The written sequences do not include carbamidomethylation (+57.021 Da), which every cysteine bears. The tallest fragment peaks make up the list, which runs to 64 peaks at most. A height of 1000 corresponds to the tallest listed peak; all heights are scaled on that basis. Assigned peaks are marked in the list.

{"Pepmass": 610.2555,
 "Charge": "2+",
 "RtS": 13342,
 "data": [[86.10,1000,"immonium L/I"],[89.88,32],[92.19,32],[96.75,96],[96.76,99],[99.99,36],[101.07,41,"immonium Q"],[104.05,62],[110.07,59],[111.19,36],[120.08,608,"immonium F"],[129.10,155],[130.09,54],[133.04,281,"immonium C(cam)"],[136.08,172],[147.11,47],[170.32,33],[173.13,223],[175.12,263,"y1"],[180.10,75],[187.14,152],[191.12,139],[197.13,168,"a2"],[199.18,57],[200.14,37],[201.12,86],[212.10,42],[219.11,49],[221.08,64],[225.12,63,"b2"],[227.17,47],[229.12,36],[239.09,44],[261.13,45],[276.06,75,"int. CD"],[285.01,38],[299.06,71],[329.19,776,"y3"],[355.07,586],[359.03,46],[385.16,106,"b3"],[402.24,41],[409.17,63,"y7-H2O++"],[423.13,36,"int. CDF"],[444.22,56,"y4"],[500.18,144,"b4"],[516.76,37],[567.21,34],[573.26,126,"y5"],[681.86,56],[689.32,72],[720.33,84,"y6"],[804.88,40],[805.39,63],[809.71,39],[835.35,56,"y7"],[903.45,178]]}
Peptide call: (pyro)-QLCDFEDPGR [secure]
Calculated mass: 1218.4975 Da
Share of listed intensity explained: 54%
Cleavages seen: 7 of 9
Residues whose order the peaks leave open: Q1-L2, P8-G9

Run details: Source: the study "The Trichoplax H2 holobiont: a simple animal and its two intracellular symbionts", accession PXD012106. Source organism: Trichoplax sp. H2. The sample: material: whole animals. The proteins underwent trypsin digestion. Setup: Q Exactive, HCD.